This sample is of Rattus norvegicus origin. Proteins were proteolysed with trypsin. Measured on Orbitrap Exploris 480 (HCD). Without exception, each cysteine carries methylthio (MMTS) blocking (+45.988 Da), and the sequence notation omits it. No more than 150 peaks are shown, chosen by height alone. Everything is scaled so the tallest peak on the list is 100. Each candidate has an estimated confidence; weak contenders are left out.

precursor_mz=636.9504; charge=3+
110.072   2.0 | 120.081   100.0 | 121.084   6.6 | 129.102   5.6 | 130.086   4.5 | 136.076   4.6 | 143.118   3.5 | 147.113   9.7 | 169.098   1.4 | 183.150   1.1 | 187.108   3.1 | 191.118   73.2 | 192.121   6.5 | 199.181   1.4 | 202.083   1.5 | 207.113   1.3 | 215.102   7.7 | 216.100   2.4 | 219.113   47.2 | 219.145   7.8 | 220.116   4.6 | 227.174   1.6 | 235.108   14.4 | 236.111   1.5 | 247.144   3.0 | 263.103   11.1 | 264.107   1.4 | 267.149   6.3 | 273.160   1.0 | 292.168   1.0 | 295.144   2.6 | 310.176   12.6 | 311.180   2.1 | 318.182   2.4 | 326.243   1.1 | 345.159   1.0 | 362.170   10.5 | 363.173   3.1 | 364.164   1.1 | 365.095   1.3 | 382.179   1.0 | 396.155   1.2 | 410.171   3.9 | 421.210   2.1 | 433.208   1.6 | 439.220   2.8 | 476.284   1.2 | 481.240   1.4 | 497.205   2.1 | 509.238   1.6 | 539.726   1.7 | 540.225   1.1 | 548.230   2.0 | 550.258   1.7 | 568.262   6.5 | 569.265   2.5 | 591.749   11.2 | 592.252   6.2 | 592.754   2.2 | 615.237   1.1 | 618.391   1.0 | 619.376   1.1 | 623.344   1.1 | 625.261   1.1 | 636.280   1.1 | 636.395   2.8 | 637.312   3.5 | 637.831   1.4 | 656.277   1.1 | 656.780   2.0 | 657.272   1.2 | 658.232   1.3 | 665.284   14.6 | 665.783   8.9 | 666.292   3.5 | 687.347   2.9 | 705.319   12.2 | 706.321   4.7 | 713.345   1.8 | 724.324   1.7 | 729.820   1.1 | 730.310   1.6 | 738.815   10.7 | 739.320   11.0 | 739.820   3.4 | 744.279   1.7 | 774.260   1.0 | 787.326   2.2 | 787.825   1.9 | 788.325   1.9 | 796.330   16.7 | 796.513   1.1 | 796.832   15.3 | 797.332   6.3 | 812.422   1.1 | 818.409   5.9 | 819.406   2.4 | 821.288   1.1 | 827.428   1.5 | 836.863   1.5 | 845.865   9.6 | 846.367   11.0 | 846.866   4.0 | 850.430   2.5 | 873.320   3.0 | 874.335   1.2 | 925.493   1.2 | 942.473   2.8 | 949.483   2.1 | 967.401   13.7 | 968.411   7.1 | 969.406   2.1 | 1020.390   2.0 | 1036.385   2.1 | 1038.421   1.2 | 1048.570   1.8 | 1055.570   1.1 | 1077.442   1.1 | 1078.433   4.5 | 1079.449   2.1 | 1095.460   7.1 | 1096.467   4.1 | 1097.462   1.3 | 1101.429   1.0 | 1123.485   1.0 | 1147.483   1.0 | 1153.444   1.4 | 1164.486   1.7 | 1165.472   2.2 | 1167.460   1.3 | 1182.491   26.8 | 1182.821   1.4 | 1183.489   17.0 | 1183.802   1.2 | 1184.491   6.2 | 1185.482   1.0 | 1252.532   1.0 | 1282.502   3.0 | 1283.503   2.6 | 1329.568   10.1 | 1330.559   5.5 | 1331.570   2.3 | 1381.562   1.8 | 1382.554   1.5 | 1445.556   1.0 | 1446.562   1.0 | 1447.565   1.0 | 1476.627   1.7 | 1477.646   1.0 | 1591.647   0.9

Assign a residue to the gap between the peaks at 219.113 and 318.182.
Difference 99.069, in line with valine (V) (residue mass 99.068).

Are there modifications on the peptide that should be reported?
Modifications to report: none.

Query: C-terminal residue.
K (lysine).

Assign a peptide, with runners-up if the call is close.
AFVDFFSQCLHEEYK, 99%

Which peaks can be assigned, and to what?
147.113 [y1], 310.176 [y2], 439.220 [y3], 568.262 [y4], 705.319 [y5], 818.409 [y6], 967.401 [y7], 1095.460 [y8], 548.230 [y8^2], 1182.491 [y9], 591.749 [y9^2], 1329.568 [y10], 665.284 [y10^2], 1476.627 [y11], 738.815 [y11^2], 1591.647 [y12], 796.330 [y12^2], 845.865 [y13^2], 219.113 [b2], 318.182 [b3], 433.208 [b4], 129.102 [y1-H2O], 130.086 [y1-NH3], 292.168 [y2-H2O], 421.210 [y3-H2O], 1077.442 [y8-H2O], 1078.433 [y8-NH3], 539.726 [y8-NH3^2], 1164.486 [y9-H2O], 1165.472 [y9-NH3], 656.277 [y10-H2O^2], 730.310 [y11-NH3^2], 787.326 [y12-H2O^2], 836.863 [y13-H2O^2], 191.118 [a2], 187.108 [int(VD-CO)], 207.113 [int(FS-CO)], 215.102 [int(VD)], 216.100 [int(SQ)], 235.108 [int(FS)], 247.144 [int(FV)], 263.103 [int(DF)], 267.149 [int(FF-CO)], 295.144 [int(FF)], 362.170 [int(FVD)], 364.164 [int(FFS-H2O)], 365.095 [int(SQC)], 382.179 [int(FFS)], 410.171 [int(DFF)], 497.205 [int(DFFS)], 509.238 [int(FVDF)], 110.072 [H immonium], 120.081 [F immonium], 136.076 [Y immonium], 121.084 [F immonium 13C], 192.121 [a2 13C], 220.116 [b2 13C], 236.111 [int(FS) 13C], 264.107 [int(DF) 13C], 311.180 [y2 13C], 363.173 [int(FVD) 13C], 540.225 [y8-NH3^2 13C], 569.265 [y4 13C], 592.252 [y9^2 13C], 592.754 [y9^2 13C2], 665.783 [y10^2 13C], 706.321 [y5 13C], 739.320 [y11^2 13C], 739.820 [y11^2 13C2], 787.825 [y12-H2O^2 13C], 788.325 [y12-H2O^2 13C2], 796.832 [y12^2 13C], 797.332 [y12^2 13C2], 819.406 [y6 13C], 846.367 [y13^2 13C], 846.866 [y13^2 13C2], 968.411 [y7 13C], 969.406 [y7 13C2], 1096.467 [y8 13C], 1097.462 [y8 13C2], 1183.489 [y9 13C], 1184.491 [y9 13C2]

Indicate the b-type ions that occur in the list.
b2, b3 and b4.

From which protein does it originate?
Very-long-chain 3-oxoacyl-CoA reductase (Hsd17b12, Q6P7R8), residues 207 to 221.

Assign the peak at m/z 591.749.
That's y9^2 at m/z 591.749, in other words the last 9 residues (SQCLHEEYK), charge 2+.